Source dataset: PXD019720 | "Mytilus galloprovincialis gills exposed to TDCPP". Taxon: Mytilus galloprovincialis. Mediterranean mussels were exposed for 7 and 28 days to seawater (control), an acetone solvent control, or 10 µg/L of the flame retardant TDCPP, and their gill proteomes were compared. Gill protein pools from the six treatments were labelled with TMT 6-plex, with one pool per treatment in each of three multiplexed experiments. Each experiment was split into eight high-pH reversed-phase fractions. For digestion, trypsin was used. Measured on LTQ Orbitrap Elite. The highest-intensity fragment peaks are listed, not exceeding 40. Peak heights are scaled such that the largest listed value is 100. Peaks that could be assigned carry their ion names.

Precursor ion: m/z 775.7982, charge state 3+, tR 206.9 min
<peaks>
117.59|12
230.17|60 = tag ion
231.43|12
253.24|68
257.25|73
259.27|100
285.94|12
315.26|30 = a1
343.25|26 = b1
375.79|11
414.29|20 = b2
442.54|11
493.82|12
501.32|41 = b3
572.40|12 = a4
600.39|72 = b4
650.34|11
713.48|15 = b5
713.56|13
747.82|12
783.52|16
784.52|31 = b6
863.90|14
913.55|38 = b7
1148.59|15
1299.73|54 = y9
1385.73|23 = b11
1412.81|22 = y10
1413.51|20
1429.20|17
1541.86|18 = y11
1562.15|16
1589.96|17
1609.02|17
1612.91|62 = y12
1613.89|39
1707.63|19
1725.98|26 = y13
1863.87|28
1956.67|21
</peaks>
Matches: {"[TMT6plex]-LASVIAEIDEDVK[TMT6plex]IVPR": 0.99}
Calculated mass: 2324.3721 Da | Precursor error: +0.3 ppm | Intensity explained: 48% | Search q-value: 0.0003 | Protein's organism: Mytilus galloprovincialis | Measured neutral mass: 2324.373 Da